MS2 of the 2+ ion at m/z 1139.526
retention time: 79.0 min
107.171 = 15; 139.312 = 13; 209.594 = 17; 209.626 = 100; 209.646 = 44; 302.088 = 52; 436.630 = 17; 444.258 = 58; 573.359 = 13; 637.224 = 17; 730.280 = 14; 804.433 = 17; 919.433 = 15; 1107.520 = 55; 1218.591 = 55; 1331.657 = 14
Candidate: DMM(+15.99)DKYFIGEIDSSSVPATR, 60% or DM(+15.99)MDKYFIGEIDSSSVPATR, 30%
Protein match: Cytochrome b5 isoform E (CYTB5-E, Q42342)
Location: 70-89
Peak assignments, assuming the first: 444.258: y4, 1107.520: precursor-CH4SO++, 1218.591: y12, 804.433: y8, 637.224: b5, 919.433: y9, 1331.657: y13

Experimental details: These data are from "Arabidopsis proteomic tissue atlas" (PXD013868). Sample from Arabidopsis thaliana. Tissues homogenized, trypsin digested; full proteome fractionated by hydrophilic strong anion exchange (24 fractions), phosphopeptides IMAC-enriched and basic RP fractionated; native SEC (Superose 6, 80 fractions); DDA on Q Exactive HF. Sample details: strain: Columbia-0; genotype: wild type. Protease: trypsin. Acquisition: HCD on Q Exactive HF.